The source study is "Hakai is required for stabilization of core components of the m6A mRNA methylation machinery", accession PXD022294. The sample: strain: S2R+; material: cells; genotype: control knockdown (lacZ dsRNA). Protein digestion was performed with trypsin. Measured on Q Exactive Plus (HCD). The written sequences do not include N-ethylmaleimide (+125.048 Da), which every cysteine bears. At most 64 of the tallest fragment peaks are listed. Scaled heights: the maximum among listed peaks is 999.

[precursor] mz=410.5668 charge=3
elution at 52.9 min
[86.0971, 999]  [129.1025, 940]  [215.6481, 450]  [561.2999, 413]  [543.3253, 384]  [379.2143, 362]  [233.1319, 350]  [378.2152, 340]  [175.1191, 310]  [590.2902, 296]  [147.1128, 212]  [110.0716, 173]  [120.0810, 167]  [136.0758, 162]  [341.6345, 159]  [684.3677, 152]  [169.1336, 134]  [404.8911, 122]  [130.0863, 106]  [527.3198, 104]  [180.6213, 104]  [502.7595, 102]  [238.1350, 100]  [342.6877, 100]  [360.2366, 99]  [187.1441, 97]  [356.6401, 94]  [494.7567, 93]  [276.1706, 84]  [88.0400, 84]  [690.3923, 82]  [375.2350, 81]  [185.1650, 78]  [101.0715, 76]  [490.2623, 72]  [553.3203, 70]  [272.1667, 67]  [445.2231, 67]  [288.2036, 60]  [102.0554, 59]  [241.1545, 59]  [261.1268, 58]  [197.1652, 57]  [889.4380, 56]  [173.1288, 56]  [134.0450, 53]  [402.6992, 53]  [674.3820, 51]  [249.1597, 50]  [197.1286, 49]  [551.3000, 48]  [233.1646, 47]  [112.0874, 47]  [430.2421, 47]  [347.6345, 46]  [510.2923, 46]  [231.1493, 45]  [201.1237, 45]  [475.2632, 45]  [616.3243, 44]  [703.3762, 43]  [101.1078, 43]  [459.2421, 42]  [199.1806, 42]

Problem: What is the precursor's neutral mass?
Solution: Subtract 1.00728 from the m/z and multiply the result by 3: 1228.679 Da.

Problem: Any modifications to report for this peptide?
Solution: Yes, modified as follows: deamidation on N8.

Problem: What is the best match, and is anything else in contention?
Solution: KLVDAIDN(deam)GKR (very high)

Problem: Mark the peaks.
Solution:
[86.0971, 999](imm L/I)  [129.1025, 940](?)  [215.6481, 450](?)  [561.2999, 413](?)  [543.3253, 384](?)  [379.2143, 362](?)  [233.1319, 350](?)  [378.2152, 340](b7++)  [175.1191, 310](y1)  [590.2902, 296](y5)  [147.1128, 212](?)  [110.0716, 173](?)  [120.0810, 167](?)  [136.0758, 162](?)  [341.6345, 159](?)  [684.3677, 152](?)  [169.1336, 134](?)  [404.8911, 122](p-NH3+++)  [130.0863, 106](?)  [527.3198, 104](b5)  [180.6213, 104](y3++)  [502.7595, 102](?)  [238.1350, 100](y4++)  [342.6877, 100](?)  [360.2366, 99](y3)  [187.1441, 97](?)  [356.6401, 94](?)  [494.7567, 93](y9++)  [276.1706, 84](?)  [88.0400, 84](imm D)  [690.3923, 82](?)  [375.2350, 81](?)  [185.1650, 78](?)  [101.0715, 76](?)  [490.2623, 72](?)  [553.3203, 70](?)  [272.1667, 67](?)  [445.2231, 67](y8++)  [288.2036, 60](?)  [102.0554, 59](?)  [241.1545, 59](?)  [261.1268, 58](?)  [197.1652, 57](?)  [889.4380, 56](y8)  [173.1288, 56](?)  [134.0450, 53](?)  [402.6992, 53](?)  [674.3820, 51](?)  [249.1597, 50](?)  [197.1286, 49](?)  [551.3000, 48](y10++)  [233.1646, 47](?)  [112.0874, 47](imm R-NH3)  [430.2421, 47](?)  [347.6345, 46](?)  [510.2923, 46](b5-NH3)  [231.1493, 45](?)  [201.1237, 45](?)  [475.2632, 45](y4)  [616.3243, 44](?)  [703.3762, 43](y6)  [101.1078, 43](a1)  [459.2421, 42](?)  [199.1806, 42](?)

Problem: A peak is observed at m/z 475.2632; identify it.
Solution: The m/z 475.2632 peak is y4, meaning the last 4 residues (NGKR), charge 1+.

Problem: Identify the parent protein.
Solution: Uncharacterized protein, isoform A (Dmel\CG3164, Q8IPV3), residues 308 to 318 (not unique: other genes encoding it, 2).

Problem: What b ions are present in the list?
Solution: b5 and b7.